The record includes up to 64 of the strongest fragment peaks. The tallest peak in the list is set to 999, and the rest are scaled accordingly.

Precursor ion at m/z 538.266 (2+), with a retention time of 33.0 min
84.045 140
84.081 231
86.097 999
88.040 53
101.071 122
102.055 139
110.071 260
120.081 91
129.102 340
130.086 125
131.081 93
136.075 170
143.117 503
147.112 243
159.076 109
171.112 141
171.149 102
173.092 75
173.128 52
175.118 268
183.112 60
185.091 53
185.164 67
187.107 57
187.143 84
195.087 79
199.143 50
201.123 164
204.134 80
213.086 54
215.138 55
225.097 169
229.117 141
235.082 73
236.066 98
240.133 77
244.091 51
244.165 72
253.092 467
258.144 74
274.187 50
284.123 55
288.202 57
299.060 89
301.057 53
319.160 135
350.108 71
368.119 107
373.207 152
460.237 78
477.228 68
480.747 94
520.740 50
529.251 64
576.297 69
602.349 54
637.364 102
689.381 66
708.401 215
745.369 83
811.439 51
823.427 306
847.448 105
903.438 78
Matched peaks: 86.097 is immonium L/I, 88.040 is a1, 110.071 is immonium H, 131.081 is AS-CO internal, 136.075 is immonium Y, 159.076 is AS internal, 175.118 is y1, 187.107 is SV internal, 225.097 is a2, 235.082 is b2-H2O, 240.133 is ASV-H2O internal, 253.092 is b2, 258.144 is ASV internal, 288.202 is y2, 350.108 is b3-H2O, 368.119 is b3, 480.747 is y8++, 529.251 is precursor-H2O++, 637.364 is y5, 708.401 is y6, 823.427 is y7
Match: DHDASVYLR [fairly confident]
Molecular formula: C46H70N14O16
Matched intensity: 46%
Cleavages seen: 6 of 8
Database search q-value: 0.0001

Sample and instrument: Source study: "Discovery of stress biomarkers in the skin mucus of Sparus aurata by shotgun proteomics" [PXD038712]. The sample under study is from Sparus aurata. Proteins were digested with trypsin. Which instrument? Q Exactive.